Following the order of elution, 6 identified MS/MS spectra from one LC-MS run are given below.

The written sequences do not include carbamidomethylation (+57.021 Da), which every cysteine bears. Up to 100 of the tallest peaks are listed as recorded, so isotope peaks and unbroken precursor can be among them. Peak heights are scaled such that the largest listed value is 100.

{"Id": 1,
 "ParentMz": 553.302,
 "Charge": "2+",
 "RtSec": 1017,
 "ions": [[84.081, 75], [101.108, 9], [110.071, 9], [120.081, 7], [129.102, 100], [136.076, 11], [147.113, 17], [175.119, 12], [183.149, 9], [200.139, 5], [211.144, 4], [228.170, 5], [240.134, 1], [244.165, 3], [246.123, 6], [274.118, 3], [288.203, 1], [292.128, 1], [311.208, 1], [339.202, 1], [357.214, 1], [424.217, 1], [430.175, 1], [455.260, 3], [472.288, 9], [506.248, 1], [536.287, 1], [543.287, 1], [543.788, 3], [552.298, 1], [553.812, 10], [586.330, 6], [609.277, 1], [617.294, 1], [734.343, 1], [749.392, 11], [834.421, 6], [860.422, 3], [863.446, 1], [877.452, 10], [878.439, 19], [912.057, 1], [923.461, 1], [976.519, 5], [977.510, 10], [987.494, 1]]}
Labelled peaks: y1 +R at 175.119, y2 +L at 288.203, y4 +PS at 472.288, y5 +N at 586.330, y6 +Y at 749.392, y7 +Q[Deamidated] at 878.439, y8 +V at 977.510, b2 +KV at 228.170, b3 +Q[Deamidated] at 357.214, y4-NH3 at 455.260, y7-H2O at 860.422, b2-NH3 at 211.144, b3-H2O at 339.202, b5-NH3 at 617.294, a1 at 101.108, Imm-K-NH3 at 84.081, Imm-Y at 136.076
Putative peptide: KVQ[Deamidated]YNPSLR
How sure: probable, 95%
Not ruled out: KVQYNPSLR at M+1 - unlikely, 5%
The 1 Da shift has two readings: isotope or deamidation.

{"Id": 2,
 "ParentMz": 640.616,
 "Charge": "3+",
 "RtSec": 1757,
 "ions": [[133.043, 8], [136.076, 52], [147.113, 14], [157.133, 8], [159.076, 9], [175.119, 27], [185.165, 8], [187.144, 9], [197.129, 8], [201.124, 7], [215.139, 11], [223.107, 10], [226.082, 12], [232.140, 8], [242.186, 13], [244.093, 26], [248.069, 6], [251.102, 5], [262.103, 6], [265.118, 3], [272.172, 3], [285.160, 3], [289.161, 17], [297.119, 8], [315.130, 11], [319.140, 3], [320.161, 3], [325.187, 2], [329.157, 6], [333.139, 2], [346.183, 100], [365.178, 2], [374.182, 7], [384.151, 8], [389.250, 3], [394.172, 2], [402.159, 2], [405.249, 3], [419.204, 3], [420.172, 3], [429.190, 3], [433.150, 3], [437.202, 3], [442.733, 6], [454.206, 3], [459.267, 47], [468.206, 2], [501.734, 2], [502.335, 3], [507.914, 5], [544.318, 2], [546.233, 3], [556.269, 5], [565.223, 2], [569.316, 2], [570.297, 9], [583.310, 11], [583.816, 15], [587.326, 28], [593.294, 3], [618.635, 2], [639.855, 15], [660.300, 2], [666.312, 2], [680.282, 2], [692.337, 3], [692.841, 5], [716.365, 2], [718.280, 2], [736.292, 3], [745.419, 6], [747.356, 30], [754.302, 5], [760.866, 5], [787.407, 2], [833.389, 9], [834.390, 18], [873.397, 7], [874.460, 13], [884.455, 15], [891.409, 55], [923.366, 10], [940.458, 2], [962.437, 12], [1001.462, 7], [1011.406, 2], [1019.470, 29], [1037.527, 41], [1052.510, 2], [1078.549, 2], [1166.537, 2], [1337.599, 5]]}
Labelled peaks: y1 +R at 175.119, y2 +G at 232.140, y3 +G at 289.161, y4 +G at 346.183, y5 +L at 459.267, y6 +Q at 587.326, y7 +C at 747.356, y7(2+) at 374.182, y8 +S at 834.390, y9 +G at 891.409, y11 +GA at 1019.470, y12 +F at 1166.537, y15 +GGG at 1337.599, b3 +SSS at 262.103, b4 +A at 333.139, b5 +S at 420.172, b9 at 754.302, y4-NH3 at 329.157, y6-NH3 at 570.297, y9-H2O(2+) at 437.202, y11-H2O at 1001.462, y15-H2O(2+) at 660.300, b3-H2O at 244.093, b4-H2O at 315.130, b5-H2O at 402.159, b6-H2O at 565.223, b9-H2O at 736.292, int SA at 159.076, int SY-CO at 223.107, int SC at 248.069, int SY at 251.102, int GGGF at 319.140, int GSCQ at 433.150, Imm-C(cam) at 133.043, Imm-Y at 136.076
Putative peptide: SSSASYGGGFGAGSCQLGGGR
How sure: confident, 99%

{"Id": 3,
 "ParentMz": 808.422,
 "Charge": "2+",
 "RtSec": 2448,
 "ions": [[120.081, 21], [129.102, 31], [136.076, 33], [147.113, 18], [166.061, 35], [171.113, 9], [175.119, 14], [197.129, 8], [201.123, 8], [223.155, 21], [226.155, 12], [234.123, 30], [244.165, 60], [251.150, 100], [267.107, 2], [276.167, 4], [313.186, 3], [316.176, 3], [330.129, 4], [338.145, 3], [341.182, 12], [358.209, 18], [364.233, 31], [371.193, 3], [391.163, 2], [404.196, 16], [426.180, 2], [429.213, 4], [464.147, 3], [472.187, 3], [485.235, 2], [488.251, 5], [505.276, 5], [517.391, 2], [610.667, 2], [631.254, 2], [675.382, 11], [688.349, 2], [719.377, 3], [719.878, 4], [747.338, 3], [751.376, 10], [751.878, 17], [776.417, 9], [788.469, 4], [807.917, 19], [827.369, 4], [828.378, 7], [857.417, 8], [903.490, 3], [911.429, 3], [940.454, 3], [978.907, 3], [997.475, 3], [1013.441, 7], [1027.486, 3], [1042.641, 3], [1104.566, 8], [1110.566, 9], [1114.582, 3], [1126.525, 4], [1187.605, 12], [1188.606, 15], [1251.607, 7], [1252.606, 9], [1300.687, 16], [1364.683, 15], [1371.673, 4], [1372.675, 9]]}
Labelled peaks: y1 +K at 147.113, y2 +P at 244.165, y3 +N at 358.209, y4 +F at 505.276, y6 +GL at 675.382, y7 +I at 788.469, y8 +D at 903.490, y10 +NS at 1104.566, y11 +M[Oxidation] at 1251.607, y12 +L at 1364.683, y13(2+) +H at 751.376, b2 +IH at 251.150, b3 +L at 364.233, b7 at 827.369, b8 +I at 940.454, b9 +G at 997.475, b10 +L at 1110.566, b12 +FN at 1371.673, y1-H2O at 129.102, y2-H2O at 226.155, y3-NH3 at 341.182, y4-NH3 at 488.251, y11-CH4SO at 1187.605, y12-CH4SO at 1300.687, y13-CH4SO(2+) at 719.377, a2 at 223.155, precursor(2+) at 807.917, int IG at 171.113, int M[Oxidation]NSD at 464.147, Imm-F at 120.081, y13-CH4SO(2+) iso1 at 719.878, y13(2+) iso1 at 751.878, b7 iso1 at 828.378, y11-CH4SO iso1 at 1188.606, y11 iso1 at 1252.606, b12 iso1 at 1372.675
Putative peptide: IHLM[Oxidation]NSDIGLFNPK at M+1
How sure: confident, 99%

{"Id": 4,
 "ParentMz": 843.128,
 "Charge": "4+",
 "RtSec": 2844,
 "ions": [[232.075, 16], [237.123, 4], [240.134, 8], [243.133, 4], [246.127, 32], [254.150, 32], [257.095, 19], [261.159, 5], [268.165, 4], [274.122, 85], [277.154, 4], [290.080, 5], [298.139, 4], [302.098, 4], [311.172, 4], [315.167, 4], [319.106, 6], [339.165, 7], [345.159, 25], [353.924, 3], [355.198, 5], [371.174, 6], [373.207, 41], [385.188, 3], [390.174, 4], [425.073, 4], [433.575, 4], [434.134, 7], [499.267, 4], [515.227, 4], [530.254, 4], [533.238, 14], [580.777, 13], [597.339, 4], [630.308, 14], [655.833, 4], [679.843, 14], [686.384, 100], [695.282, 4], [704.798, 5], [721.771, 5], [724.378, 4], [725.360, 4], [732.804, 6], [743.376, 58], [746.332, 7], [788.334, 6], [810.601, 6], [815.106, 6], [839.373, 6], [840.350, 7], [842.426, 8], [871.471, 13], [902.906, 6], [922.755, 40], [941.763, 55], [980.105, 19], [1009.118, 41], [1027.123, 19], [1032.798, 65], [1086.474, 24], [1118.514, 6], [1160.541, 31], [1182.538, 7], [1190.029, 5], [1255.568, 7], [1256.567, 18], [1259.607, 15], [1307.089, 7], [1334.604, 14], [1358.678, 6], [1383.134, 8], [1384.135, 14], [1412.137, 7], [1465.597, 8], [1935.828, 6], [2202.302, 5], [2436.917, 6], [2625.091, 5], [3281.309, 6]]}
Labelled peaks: y3 +PEK at 373.207, y4 +C at 533.238, y6 +PI at 743.376, y7 +K at 871.471, y9 +CE at 1160.541, y9(2+) at 580.777, y10 +V at 1259.607, y10(2+) at 630.308, y11 +V at 1358.678, y11(2+) at 679.843, y15(2+) at 902.906, y20(2+) at 1255.568, y22(2+) +GT at 1334.604, y23(2+) +P at 1383.134, b2 +LC at 274.122, b3 +A at 345.159, y3-H2O at 355.198, y4-H2O at 515.227, y6-H2O at 725.360, a2 at 246.127, int CAS at 319.106, int PIC at 371.174, int CASD at 434.134, int KPIC at 499.267
Putative peptide: LCASDGPGTFESWRDDTDVVCEKPICPEK at M+1
How sure: confident, 99%

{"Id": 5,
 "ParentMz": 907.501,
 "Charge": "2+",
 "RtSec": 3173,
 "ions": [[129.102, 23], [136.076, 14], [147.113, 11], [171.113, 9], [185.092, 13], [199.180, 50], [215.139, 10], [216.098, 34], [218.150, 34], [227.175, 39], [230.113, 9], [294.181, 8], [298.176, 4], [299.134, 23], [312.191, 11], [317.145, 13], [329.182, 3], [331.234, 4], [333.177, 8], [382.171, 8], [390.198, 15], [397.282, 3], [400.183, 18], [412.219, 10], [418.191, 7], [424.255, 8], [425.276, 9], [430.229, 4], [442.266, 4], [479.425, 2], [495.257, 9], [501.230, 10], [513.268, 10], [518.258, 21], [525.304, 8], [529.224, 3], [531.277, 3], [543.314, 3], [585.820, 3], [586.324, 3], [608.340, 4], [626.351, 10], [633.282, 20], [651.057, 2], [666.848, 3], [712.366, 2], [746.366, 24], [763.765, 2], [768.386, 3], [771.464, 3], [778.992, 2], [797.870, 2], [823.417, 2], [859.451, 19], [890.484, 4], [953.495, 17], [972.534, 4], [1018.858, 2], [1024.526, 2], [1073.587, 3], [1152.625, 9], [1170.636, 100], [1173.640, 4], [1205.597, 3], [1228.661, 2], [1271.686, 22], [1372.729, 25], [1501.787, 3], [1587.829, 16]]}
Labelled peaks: y1 +K at 147.113, y2 +A at 218.150, y3 +N[Deamidated] at 333.177, y4 +G at 390.198, y5 +Q at 518.258, y6 +D at 633.282, y7 +L at 746.366, y8 +I at 859.451, y8(2+) at 430.229, y9 +L at 972.534, y10 +T at 1073.587, y11 +P at 1170.636, y11(2+) at 585.820, y12 +T at 1271.686, y13 +T at 1372.729, y15 +SQ at 1587.829, b2 +IL at 227.175, b4 +SQ at 442.266, b5 +T at 543.314, y1-H2O at 129.102, y5-NH3 at 501.230, y11-H2O at 1152.625, b4-H2O at 424.255, b5-H2O at 525.304, b6-H2O at 626.351, a2 at 199.180, int TL at 215.139, int SQ at 216.098, int QT at 230.113, int PTL-H2O at 294.181, int SQT-H2O at 299.134, int PTL at 312.191, int SQT at 317.145, int LSQ at 329.182, int SQTT at 418.191, int PTLI at 425.276, y11(2+) iso1 at 586.324
Putative peptide: ILSQTTPTLILDQGN[Deamidated]AK
How sure: confident, 99%

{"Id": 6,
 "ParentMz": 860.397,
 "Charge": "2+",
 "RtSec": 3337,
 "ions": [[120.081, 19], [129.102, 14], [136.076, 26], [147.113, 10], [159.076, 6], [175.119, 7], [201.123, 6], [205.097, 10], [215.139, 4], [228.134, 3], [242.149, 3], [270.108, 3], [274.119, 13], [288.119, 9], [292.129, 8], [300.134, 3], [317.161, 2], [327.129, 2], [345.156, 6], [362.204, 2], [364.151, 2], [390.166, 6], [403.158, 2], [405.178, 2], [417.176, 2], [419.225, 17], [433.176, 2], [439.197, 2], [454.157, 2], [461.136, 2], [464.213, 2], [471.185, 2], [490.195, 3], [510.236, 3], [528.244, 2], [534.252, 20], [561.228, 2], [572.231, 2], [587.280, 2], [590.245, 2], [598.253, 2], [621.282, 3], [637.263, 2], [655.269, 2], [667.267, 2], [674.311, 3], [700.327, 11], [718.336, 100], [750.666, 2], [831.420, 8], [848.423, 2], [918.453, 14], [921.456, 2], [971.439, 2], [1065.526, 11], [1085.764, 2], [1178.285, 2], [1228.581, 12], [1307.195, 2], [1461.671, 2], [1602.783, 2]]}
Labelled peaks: y1 +K at 147.113, y3 +NT at 362.204, y4 +G at 419.225, y5 +N[Deamidated] at 534.252, y6 +S at 621.282, y7 +P at 718.336, y8 +I at 831.420, y9 +S at 918.453, y10 +F at 1065.526, y11 +Y at 1228.581, b2 +GF at 205.097, b3 +S at 292.129, b6 +AEY at 655.269, y1-H2O at 129.102, y7-H2O at 700.327, b3-H2O at 274.119, b4-H2O at 345.156, b6-H2O at 637.263, int SA at 159.076, int SI at 201.123, int SAE-H2O at 270.108, int SAE at 288.119, int AEY at 364.151, int PSN[Deamidated]GN at 471.185, int PSN[Deamidated]GNT at 572.231, Imm-F at 120.081, Imm-Y at 136.076
Putative peptide: GFSAEYFSIPSN[Deamidated]GNTK
How sure: confident, 99%

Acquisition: Source organism: Capra hircus. Sample conditions: material: rumen fluid. The enzyme used for digestion was trypsin. Instrument of acquisition: Q Exactive HF.